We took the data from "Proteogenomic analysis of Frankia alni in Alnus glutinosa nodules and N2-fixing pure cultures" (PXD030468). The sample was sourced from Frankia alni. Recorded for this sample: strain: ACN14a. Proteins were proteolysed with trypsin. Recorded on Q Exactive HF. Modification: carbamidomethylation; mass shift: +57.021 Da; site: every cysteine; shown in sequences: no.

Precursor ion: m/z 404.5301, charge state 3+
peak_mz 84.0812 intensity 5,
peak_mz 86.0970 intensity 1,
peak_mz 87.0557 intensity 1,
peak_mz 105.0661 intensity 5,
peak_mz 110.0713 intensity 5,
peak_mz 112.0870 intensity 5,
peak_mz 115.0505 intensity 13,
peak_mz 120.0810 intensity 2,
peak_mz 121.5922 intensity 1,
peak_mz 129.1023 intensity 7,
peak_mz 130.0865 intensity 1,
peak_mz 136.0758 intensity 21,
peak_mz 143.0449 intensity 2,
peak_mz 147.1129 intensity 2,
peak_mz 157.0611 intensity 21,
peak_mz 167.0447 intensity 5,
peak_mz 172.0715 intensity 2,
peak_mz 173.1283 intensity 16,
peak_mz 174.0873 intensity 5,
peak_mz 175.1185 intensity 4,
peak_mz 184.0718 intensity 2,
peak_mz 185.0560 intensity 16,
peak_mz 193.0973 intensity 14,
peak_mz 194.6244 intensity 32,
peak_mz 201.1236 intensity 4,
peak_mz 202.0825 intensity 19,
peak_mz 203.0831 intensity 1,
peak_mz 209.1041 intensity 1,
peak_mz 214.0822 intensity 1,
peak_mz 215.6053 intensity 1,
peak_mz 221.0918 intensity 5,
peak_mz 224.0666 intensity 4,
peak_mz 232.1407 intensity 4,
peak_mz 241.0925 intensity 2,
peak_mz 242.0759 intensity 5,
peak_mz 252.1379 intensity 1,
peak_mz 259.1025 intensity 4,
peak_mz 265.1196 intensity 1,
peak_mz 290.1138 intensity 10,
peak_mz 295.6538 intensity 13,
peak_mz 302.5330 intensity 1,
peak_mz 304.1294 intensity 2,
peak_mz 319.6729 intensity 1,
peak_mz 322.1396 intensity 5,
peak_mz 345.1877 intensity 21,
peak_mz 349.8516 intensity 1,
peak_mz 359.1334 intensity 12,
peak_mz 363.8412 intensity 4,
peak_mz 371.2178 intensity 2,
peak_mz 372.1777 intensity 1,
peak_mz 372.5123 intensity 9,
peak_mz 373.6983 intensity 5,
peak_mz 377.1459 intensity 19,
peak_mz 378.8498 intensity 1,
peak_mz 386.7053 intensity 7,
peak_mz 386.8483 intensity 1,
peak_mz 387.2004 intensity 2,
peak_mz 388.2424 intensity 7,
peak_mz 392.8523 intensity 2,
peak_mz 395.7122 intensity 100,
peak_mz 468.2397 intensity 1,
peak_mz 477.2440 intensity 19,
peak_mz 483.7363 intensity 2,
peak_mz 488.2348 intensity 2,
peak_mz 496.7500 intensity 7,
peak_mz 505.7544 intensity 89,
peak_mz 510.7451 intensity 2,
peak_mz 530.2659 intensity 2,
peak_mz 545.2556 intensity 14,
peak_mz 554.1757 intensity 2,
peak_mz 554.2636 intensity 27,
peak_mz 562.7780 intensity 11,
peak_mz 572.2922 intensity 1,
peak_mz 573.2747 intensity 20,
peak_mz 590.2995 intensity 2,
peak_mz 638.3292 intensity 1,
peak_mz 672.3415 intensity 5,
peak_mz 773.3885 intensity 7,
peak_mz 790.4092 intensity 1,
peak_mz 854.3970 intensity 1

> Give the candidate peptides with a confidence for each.
SNGYTVSDRGR
Confidence in the match: firm

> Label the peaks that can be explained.
175.1185,y1 +R
232.1407,y2 +G
388.2424,y3 +R
194.6244,y3^2
252.1379,y4^2 +D
590.2995,y5 +S
295.6538,y5^2
345.1877,y6^2 +V
790.4092,y7 +T
395.7122,y7^2
477.2440,y8^2 +Y
505.7544,y9^2 +G
562.7780,y10^2 +N
202.0825,b2 +SN
259.1025,b3 +G
371.2178,y3-NH3
572.2922,y5-H2O
573.2747,y5-NH3
672.3415,y6-NH3
773.3885,y7-NH3
386.7053,y7-H2O^2
387.2004,y7-NH3^2
468.2397,y8-H2O^2
496.7500,y9-H2O^2
554.2636,y10-NH3^2
184.0718,b2-H2O
185.0560,b2-NH3
241.0925,b3-H2O
242.0759,b3-NH3
174.0873,a2
172.0715,NG internal
173.1283,TV-CO internal
193.0973,GY-CO internal
201.1236,TV internal
221.0918,GY internal
265.1196,YT internal
304.1294,GYT-H2O internal
322.1396,GYT internal
87.0557,Imm-N
112.0870,Imm-R-NH3
136.0758,Imm-Y